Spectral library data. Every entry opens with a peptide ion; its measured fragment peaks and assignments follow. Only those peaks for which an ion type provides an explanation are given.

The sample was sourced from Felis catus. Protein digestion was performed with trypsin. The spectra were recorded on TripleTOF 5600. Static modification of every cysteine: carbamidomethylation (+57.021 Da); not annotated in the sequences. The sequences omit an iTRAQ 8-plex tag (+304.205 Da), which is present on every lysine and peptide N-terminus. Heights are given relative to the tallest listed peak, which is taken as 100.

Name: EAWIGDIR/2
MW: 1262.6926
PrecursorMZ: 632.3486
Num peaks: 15
158.092 7 y1-NH3
159.091 12 imm. W
175.118 28 y1
288.203 100 y2
305.213 6 whole tag
406.260 5 a1
434.256 27 b1
477.287 3 a2
505.291 19 b2
663.367 4 a3
691.363 10 b3
759.401 5 y6
804.453 6 b4
830.445 16 y7
976.493 27 b6
Estimated confidence: 98%